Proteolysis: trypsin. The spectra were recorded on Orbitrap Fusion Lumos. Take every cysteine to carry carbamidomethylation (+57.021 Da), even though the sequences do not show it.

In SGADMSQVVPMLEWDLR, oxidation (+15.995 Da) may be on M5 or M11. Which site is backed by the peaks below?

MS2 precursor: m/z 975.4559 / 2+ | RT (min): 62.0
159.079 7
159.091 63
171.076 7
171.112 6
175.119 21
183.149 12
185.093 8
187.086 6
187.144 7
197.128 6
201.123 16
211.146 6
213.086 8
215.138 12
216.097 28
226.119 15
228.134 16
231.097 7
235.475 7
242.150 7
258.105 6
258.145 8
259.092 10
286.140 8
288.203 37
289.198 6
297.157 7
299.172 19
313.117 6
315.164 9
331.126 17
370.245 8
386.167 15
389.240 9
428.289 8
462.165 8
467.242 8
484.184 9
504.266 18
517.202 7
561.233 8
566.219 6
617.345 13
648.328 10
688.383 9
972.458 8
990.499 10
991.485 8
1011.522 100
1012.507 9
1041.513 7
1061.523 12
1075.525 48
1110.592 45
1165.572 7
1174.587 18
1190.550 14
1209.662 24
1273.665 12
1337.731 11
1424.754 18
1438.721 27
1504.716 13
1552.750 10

On the basis of y8 at 1075.525, y9 at 1174.587 and y10 at 1273.665, the site that fits is M11, not M5. The site of modification is M11; the peptide is SGADMSQVVPM[+15.9949]LEWDLR.

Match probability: 95%
Labelled peaks:
ion	m/z
y8-CH4SO	1011.52
imm W	159.09
y8	1075.53
y9-CH4SO	1110.59
y2	288.20
b3	216.10
y10-CH4SO	1209.66
y1	175.12
y12-CH4SO	1424.75
y9	1174.59
b4	331.13
y10	1273.67
int(SQV)	315.16
b5	462.17
int(SQV-H2O)	297.16
b4-H2O	313.12